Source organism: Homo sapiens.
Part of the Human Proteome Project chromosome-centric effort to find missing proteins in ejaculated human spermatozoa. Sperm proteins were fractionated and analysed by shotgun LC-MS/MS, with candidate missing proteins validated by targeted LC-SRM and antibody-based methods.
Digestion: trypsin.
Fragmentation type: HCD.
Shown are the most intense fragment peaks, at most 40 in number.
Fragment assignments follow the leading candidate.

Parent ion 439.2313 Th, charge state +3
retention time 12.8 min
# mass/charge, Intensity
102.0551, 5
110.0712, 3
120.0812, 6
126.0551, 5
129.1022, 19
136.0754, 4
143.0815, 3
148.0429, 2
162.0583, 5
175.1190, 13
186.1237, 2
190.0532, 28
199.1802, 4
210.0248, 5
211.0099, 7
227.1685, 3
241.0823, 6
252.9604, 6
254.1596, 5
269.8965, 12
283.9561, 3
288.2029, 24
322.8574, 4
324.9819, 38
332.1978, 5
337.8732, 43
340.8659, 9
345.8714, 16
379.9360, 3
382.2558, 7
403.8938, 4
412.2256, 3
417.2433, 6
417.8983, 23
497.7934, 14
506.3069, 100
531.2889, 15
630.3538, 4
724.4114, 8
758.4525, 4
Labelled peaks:
175.12	y1
288.20	y2
417.24	y3
531.29	y4
630.35	y5
758.45	y6
506.31	y8(2+)
337.87	y8(3+)
190.05	b1
497.79	y8-17(2+)
241.08	b2-64
162.06	a1
417.90	precursor-64(3+)
254.16	internal PR
382.26	internal PRK
724.41	internal PRKVNE
102.06	immonium E
ID: [+42.0106]-M[+15.9949]DPRKVNELR [99%]
Mods: acetylation on the N-terminus and oxidation on M1
Chemical formula: C54H94N18O18S
Calculated monoisotopic mass: 1314.6714 Da
Mass error: +0.5 ppm
Cleavages seen: 8 of 9
Neutral mass: 1314.672 Da